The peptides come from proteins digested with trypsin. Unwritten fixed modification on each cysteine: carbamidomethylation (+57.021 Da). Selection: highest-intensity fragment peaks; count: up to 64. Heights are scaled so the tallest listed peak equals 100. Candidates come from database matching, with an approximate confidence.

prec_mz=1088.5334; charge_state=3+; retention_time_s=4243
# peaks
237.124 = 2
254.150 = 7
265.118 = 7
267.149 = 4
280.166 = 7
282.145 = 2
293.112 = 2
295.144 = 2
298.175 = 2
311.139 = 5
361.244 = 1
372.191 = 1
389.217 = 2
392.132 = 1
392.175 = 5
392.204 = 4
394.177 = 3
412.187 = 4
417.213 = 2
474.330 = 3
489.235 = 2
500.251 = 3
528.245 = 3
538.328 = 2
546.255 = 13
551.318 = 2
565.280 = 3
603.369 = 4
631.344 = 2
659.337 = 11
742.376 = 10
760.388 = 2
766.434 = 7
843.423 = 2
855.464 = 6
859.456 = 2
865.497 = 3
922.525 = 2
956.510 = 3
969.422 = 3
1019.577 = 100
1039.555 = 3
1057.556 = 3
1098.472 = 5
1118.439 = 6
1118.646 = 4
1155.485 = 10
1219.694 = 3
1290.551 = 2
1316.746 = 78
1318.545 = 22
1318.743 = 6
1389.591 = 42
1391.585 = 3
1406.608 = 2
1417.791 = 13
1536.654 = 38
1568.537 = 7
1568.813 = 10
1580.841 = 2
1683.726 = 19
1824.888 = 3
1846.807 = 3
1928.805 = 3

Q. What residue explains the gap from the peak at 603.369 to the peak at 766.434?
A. Observed 163.065, residue mass 163.063, matched to tyrosine (Y).

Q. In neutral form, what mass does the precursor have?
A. 3262.578 Da; that is (m/z − 1.00728) times 3.

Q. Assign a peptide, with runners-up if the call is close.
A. ATVTSQEHDEGYAFFYTPTVPGVYEITIK (almost certain)

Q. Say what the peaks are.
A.
ion	m/z
internal YT-CO	237.124
b_3-H2O+	254.150
internal YT	265.118
internal FF-CO	267.149
internal PTV-H2O	280.166
internal YE	293.112
internal FF	295.144
internal PTV	298.175
internal FY	311.139
y_3+	361.244
internal FYT-H2O	394.177
internal FYT	412.187
internal PGVY	417.213
y_4+	474.330
internal PGVYE	546.255
y_10-NH3++	551.318
y_5+	603.369
internal PGVYEI	659.337
y_6+	766.434
y_15-H2O++	855.464
y_7+	865.497
y_8+	922.525
b_9+	969.422
y_9+	1019.577
b_10+	1098.472
y_10+	1118.646
b_11+	1155.485
y_11+	1219.694
a_12+	1290.551
y_12+	1316.746
b_12+	1318.545
b_13+	1389.591
y_13+	1417.791
b_14+	1536.654
y_14+	1580.841
b_15+	1683.726
b_16+	1846.807

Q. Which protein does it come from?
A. Filamin-related (A0A5K4F659), residues 2542 to 2570; number of other genes with the same peptide: 2.

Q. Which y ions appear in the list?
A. y3, y4, y5, y6, y7, y8, y9, y10, y11, y12, y13 and y14.

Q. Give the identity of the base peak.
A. For m/z 1019.577, the assignment is y_9+: the last 9 residues (PGVYEITIK), charge 1+.

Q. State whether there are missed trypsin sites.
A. There are none.